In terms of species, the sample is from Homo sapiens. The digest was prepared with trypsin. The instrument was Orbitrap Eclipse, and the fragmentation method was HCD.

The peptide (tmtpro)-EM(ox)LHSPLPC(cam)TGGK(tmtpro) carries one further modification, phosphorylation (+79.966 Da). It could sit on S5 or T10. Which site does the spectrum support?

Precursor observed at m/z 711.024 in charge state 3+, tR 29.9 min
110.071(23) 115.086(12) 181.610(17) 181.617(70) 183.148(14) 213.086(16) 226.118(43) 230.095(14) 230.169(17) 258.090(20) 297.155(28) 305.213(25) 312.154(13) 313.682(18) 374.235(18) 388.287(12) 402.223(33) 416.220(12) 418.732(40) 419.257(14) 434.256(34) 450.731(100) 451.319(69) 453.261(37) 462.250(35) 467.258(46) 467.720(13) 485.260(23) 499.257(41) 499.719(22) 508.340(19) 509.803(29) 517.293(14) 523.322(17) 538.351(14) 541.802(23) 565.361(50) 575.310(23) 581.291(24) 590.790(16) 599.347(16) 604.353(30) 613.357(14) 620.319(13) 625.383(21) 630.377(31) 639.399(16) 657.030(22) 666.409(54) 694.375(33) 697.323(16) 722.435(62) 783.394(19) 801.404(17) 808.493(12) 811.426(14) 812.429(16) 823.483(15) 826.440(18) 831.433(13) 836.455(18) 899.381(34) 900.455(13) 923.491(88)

The position is S5, as in (tmtpro)-EM(ox)LHS(ph)PLPC(cam)TGGK(tmtpro). A modification at S5 accounts for y6(2+) at 462.250, y4 at 666.409 and y6 at 923.491, whereas one at T10 does not.

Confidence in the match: 0.99
Fragment assignments: 110.07 Imm-H | 305.21 whole tag | 416.22 b4(2+) | 434.26 b1 | 450.73 b5-98(2+) | 451.32 y1 | 462.25 y6(2+) | 499.26 b6-98(2+) | 499.72 b5(2+) | 508.34 y2 | 517.29 b2-64 | 565.36 y3 | 581.29 b2 | 630.38 b3-64 | 666.41 y4 | 694.38 b3 | 826.44 y5 | 831.43 b4 | 900.46 b5-98 | 923.49 y6